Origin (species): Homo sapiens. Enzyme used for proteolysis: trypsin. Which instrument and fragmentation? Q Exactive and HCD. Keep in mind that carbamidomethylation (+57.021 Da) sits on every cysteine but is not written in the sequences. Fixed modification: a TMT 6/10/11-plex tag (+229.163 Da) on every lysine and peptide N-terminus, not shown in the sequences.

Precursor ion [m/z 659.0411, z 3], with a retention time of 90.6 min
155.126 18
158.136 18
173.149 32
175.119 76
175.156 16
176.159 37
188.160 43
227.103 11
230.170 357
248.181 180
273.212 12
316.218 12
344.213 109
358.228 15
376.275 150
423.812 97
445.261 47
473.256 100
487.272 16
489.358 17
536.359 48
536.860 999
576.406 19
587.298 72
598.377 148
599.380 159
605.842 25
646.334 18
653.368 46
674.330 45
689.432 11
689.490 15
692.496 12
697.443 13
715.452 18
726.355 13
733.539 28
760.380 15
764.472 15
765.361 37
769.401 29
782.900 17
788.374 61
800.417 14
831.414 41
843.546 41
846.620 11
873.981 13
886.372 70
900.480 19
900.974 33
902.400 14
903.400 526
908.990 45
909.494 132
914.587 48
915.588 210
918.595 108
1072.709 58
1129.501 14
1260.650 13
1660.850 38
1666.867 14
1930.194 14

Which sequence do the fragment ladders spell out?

The precursor has m/z 659.0411 and charge 3+, which gives a neutral mass of 1974.101 Da.

y series from the C-terminal end, starting value H2O + H+ (19.018):
y1 376.275: +357.257 = K(+229.16)
y2 733.539: +357.264 = K(+229.16)
y3 846.620: +113.081 = L/I
y5 1072.709: +226.089 = a mass that would fit E + P
Final y -> MH+: 902.40 = residues not identified by this step

b-ion series, N-terminus onward, starting at 1.007 (a proton):
b1 344.213: +343.206 = N with the terminal +229.16
b2 473.256: +129.043 = E
b3 587.298: +114.042 = N
b4 674.330: +87.032 = S
b5 788.374: +114.044 = N
b6 903.400: +115.026 = D
b8 1129.501: +226.101 = a mass that would fit E + P
The gap from the last b ion to the whole peptide (MH+, less water) is 827.60, which corresponds to residues not identified by this step

Sequence with mass gaps: NENSND{226.101}LKK. Read L as L or I.

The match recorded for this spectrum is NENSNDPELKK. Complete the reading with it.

PE weighs 226.095, for the gap of 226.101.
The peptide's calculated mass is 1974.099 Da.

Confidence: very high, 99%
Matched peaks: {"227.103": "int PE", "230.170": "tag ion", "316.218": "a1", "344.213": "b1", "376.275": "y1", "423.812": "y3^2", "445.261": "a2", "473.256": "b2", "536.860": "y5^2", "587.298": "b3", "646.334": "a4", "653.368": "precursor-17^3", "674.330": "b4", "697.443": "int PELK", "733.539": "y2", "760.380": "a5", "788.374": "b5", "800.417": "b10^2", "846.620": "y3", "886.372": "b6-17", "903.400": "b6", "1072.709": "y5", "1129.501": "b8"}